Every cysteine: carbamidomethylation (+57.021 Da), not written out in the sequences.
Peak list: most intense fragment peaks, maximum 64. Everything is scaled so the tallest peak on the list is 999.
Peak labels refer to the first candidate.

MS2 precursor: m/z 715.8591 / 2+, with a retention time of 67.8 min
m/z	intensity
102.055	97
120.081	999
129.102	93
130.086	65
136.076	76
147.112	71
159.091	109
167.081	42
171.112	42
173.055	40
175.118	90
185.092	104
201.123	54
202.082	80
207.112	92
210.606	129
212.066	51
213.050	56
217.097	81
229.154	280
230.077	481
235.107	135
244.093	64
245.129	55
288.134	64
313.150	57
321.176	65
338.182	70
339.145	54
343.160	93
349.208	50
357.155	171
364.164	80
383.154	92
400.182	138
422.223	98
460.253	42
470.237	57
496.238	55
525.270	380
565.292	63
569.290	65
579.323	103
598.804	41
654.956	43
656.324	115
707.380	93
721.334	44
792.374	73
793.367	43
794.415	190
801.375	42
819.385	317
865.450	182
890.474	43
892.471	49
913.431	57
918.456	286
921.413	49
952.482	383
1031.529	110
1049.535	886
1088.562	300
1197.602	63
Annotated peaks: 120.081: immonium F; 230.077: b2; 819.385: y7; 1088.562: y10; 918.456: y8; 400.182: b4; 235.107: internal-SF; 656.324: y6; 1031.529: y9; 422.223: y4; 129.102: y1-18; 343.160: b3; 207.112: internal-SF-28; 383.154: b4-17; 217.097: internal-SF-18; 202.082: a2; 136.076: immonium Y; 147.112: y1; 321.176: y3; 130.086: y1-17; 569.290: y5; 213.050: b2-17; 496.238: b5-17; 212.066: b2-18; 801.375: y7-18; 171.112: internal-LG
Shortlist:
1. DNLGLVYSFTSSK	0.99
PTMs: none
Theoretical neutral mass: 1429.7089 Da
Precursor error: -3.7 ppm
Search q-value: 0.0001
Neutral mass: 1429.704 Da
Residues whose order the peaks leave open: D1-N2

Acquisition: Sample source (organism): Actinia fragacea. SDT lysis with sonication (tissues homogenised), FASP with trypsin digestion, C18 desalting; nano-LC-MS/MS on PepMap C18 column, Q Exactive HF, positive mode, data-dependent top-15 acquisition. Protein cleavage by trypsin. The measurements were made on Q Exactive HF.